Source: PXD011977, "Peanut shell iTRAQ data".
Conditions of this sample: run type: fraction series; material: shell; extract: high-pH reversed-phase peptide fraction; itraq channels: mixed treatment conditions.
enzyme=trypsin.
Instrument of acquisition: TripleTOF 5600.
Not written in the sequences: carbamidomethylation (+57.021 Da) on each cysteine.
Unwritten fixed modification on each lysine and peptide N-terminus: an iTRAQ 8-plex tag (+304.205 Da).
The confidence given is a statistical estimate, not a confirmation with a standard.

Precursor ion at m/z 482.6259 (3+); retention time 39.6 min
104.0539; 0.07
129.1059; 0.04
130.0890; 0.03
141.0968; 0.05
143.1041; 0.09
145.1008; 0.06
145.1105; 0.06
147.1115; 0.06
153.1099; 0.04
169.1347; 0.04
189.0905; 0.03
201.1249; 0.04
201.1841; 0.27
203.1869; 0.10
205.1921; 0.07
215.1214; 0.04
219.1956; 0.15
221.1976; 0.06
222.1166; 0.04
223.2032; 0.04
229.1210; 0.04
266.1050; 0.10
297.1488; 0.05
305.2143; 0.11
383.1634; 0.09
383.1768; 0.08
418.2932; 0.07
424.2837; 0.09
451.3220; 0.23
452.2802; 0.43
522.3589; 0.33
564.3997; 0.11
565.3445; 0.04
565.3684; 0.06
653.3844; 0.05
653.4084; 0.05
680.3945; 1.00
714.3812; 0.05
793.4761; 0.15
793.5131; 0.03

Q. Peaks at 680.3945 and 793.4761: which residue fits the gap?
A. The spacing comes out at 113.0816. That corresponds to leucine or isoleucine (L/I), residue mass 113.0841.

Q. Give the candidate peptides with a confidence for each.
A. FLDLMAK [0.99]

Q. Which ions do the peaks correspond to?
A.
mz,ion
451.3220,y1
522.3589,y2
653.3844,y3
452.2802,b1
565.3684,b2
680.3945,b3
793.4761,b4
424.2837,a1
201.1249,LD-CO internal
229.1210,LD internal
104.0539,imm(M)
305.2143,tag ion

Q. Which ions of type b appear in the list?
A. b1, b2, b3 and b4.

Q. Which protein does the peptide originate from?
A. EF-hand domain-containing protein (Ahy_A05g025851, A0A444Z8W2), residues 67 to 73.

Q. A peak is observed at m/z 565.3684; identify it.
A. You are looking at b2 at m/z 565.3684, which corresponds to the first 2 residues (FL), charge 1+.

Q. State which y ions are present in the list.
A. y1, y2 and y3.